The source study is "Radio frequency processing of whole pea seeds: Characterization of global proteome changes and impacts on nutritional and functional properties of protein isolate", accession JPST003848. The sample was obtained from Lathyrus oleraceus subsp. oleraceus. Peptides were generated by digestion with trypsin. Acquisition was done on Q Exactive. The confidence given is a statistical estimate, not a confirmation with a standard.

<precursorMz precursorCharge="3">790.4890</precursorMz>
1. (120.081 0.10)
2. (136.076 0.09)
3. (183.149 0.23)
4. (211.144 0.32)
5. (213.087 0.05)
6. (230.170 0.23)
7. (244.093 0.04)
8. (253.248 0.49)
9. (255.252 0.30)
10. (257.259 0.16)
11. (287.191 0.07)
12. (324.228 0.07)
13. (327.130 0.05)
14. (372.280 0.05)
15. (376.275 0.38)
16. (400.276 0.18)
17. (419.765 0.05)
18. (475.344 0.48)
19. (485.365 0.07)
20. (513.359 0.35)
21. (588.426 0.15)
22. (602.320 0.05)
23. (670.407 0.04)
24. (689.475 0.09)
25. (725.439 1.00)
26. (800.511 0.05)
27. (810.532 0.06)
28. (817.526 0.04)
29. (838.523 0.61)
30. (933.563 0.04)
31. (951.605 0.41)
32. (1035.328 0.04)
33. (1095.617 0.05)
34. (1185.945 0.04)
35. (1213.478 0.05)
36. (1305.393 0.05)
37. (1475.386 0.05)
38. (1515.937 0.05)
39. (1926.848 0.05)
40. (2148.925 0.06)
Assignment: (tmt)-GLLPDLLPLLYDQTIVK(tmt)
Est. probability: 99%
Other possibilities: none
Mods: a TMT 6/10/11-plex tag on the N-terminus and a TMT 6/10/11-plex tag on K17
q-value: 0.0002
Protein: Cullin-associated NEDD8-dissociated protein 1 (KIW84_040019, A0A9D4X8W1)
Organism: Pisum sativum
Measured neutral mass: 2368.445 Da
Order not shown by the fragments: P4-D5, P8-L10, Y11-D12
Fragment ions:
725.439: b5
838.523: b6
475.344: y2
951.605: b7
376.275: y1
513.359: b3
211.144: int. LP
183.149: int. LP-CO
230.170: whole tag
400.276: b2
588.426: y3
689.475: y4
136.076: Imm-Y
324.228: int. LLP
287.191: b1
485.365: a3
810.532: a6
1095.617: y7
213.087: int. PD
602.320: int. PLLYD
800.511: y5-NH3
372.280: a2
244.093: int. DQ
817.526: y5